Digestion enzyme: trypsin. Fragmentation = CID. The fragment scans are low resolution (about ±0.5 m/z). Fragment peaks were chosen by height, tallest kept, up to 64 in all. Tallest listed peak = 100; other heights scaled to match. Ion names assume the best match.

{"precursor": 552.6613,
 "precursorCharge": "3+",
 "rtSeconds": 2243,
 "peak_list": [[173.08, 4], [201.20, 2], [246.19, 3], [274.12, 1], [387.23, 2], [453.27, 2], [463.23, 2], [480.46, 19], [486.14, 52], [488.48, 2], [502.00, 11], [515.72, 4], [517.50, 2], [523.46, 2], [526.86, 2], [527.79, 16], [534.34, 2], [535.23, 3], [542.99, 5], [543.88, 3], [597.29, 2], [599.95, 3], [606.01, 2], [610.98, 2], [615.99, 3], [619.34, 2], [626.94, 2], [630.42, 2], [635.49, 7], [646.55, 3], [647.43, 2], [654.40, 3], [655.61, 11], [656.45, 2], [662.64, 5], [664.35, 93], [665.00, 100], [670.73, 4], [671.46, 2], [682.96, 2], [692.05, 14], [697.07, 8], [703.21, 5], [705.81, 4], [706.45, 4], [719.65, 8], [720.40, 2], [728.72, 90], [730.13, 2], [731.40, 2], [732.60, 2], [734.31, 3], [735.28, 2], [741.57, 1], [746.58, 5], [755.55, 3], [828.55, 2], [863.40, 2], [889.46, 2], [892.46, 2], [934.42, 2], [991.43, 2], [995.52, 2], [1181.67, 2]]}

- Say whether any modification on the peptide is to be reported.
  Negative.

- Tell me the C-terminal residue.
  Lysine, written K.

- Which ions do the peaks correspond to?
  246.19 -> y_2; 731.40 -> y_7; 502.00 -> y_9^2+; 615.99 -> y_11^2+; 664.35 -> y_12^2+; 728.72 -> y_13^2+; 486.14 -> y_13^3+; 654.40 -> b_6; 662.64 -> b_12^2+; 705.81 -> b_13^2+; 755.55 -> b_14^2+; 655.61 -> y_12-H2O^2+; 697.07 -> b_13-H2O^2+; 746.58 -> b_14-H2O^2+; 173.08 -> a_2

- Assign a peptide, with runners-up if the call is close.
  SIKPLDRDTLLASVK
Reliability: 99%
Not ruled out: none found

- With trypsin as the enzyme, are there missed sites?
  1 skipped, after R7.

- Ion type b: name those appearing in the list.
  b6, b12, b13 and b14.

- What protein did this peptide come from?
  Pyruvate dehydrogenase E1 component subunit beta (CHLRE_16g677026v5, A8JBC6), residues 267 to 281.

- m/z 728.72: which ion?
  mz=728.72; ion=y_13^2+; description=the last 13 residues (KPLDRDTLLASVK), charge 2+